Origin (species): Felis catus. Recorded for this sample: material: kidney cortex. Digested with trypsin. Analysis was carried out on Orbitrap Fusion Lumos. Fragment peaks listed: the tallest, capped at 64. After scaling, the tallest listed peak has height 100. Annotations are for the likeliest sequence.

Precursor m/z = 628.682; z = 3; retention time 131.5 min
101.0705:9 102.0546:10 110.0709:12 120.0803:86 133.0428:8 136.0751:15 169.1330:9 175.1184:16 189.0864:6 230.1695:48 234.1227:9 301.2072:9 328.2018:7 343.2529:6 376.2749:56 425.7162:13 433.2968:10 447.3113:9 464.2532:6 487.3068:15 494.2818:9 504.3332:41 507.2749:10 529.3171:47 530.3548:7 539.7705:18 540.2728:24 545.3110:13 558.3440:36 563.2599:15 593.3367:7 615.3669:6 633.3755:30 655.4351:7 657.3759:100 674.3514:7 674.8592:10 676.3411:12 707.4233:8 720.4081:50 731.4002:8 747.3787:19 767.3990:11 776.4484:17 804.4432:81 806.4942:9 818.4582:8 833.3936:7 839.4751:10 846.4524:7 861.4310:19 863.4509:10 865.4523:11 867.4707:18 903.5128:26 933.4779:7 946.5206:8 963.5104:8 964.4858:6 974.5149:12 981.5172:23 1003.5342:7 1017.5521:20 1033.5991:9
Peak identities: [(657.3759, "b4"), (120.0803, "imm F"), (804.4432, "b5"), (376.2749, "y1"), (720.4081, "y4"), (230.1695, "whole tag"), (529.3171, "b3"), (504.3332, "y2"), (633.3755, "y3"), (903.5128, "b6"), (981.5172, "y6"), (1017.5521, "b7"), (867.4707, "y5"), (776.4484, "a5"), (487.3068, "y2-NH3"), (102.0546, "imm E"), (301.2072, "b1"), (101.0705, "imm Q"), (963.5104, "y6-H2O"), (615.3669, "y3-H2O"), (964.4858, "y6-NH3")]
First choice: (tmt)-ALDQFVNFSEQK(tmt) - 0.99
Modified residues: a TMT 6/10/11-plex tag on the N-terminus and a TMT 6/10/11-plex tag on K12
Theoretical neutral mass: 1883.0195 Da
Backbone bonds with an ion: 10 of 11
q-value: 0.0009
Protein match: Structural maintenance of chromosomes protein (SMC3, A0ABI7W0R9)
Residues: 986-997
Protein's organism: Felis catus
Stretches of unproven order: L2-D3